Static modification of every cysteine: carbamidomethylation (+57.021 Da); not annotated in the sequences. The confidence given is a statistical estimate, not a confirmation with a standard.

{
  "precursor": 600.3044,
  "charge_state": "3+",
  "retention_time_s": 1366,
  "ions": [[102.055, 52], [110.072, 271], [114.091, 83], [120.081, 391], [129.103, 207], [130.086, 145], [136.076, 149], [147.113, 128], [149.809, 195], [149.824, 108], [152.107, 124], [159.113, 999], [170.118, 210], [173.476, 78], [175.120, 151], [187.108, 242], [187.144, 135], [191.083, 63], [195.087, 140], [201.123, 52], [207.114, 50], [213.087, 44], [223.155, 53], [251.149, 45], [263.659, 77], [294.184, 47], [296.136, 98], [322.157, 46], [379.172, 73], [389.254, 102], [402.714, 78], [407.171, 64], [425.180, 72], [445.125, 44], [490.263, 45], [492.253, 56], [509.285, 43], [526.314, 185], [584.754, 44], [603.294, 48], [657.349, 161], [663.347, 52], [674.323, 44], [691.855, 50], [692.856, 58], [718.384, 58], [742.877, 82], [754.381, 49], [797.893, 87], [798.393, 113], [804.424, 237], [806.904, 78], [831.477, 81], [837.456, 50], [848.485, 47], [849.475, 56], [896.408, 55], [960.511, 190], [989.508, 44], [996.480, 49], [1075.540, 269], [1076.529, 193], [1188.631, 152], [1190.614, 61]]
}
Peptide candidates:
1) SVETGHLDGVFMHK[hydroxyisobutyryl]R (confidence 90%)
PTMs: hydroxyisobutyrylation on K14
Backbone bonds with an ion: 12 of 14
Order taken from the database: S1-V2, E3-T4
Fragment annotation:
102.055 → immonium E
110.072 → immonium H
120.081 → immonium F
159.113 → a(2)
175.120 → y(1)
187.108 → b(2)
195.087 → GH internal
223.155 → HL-CO internal
251.149 → HL internal
263.659 → y(3)(2+)
296.136 → TGH internal
389.254 → y(2)
402.714 → y(5)(2+)
425.180 → ETGH internal
509.285 → y(3)-NH3
526.314 → y(3)
657.349 → y(4)
663.347 → y(10)(2+)
691.855 → y(11)(2+)
797.893 → y(13)-H2O(2+)
798.393 → y(13)-NH3(2+)
804.424 → y(5)
806.904 → y(13)(2+)
896.408 → b(9)
960.511 → y(7)
1075.540 → y(8)
1188.631 → y(9)

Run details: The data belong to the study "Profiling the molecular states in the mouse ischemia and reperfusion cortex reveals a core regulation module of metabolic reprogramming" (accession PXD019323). The analysed material came from Mus musculus. Digestion protease: trypsin. Recorded with HCD fragmentation (instrument: Q Exactive Plus).